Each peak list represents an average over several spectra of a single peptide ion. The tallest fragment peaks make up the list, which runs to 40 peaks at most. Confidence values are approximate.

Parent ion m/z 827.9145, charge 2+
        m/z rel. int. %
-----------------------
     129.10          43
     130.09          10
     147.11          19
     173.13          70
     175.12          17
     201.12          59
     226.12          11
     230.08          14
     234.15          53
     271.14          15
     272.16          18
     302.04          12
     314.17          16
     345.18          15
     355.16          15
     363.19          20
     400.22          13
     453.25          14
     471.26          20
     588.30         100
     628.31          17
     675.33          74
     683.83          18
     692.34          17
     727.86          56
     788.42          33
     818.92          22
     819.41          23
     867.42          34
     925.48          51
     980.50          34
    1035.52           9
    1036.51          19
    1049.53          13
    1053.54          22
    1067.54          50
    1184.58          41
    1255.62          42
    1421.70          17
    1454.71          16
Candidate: SIAQAMQHLSPQESK (confidence 0.99)
Formula: C69H115N21O24S
Bonds covered: 12 of 14
Species: Escherichia coli
Order not shown by the fragments: S1-I2, P11-Q12
Fragment ions: y5 (588.30); y6 (675.33); a2 (173.13); b2 (201.12); y13^2 (727.86); y2 (234.15); y8 (925.48); b10 (1067.54); y1-18 (129.10); y11 (1255.62); y10 (1184.58); b9 (980.50); b8 (867.42); y7 (788.42); prec-17^2 (819.41); y9 (1053.54); b5 (471.26); y3 (363.19); y1 (147.11); y9-17 (1036.51); y12-17^2 (683.83); b3 (272.16); b13 (1421.70); y12^2 (692.34); y11^2 (628.31); y13 (1454.71); y3-18 (345.18); int(PQE) (355.16); int(AQA) (271.14); b5-18 (453.25); b10-18 (1049.53); b4 (400.22); int(PQ) (226.12); y1-17 (130.09); y9-18 (1035.52)

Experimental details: The sample derives from Escherichia coli. Precursor fragmentation: HCD.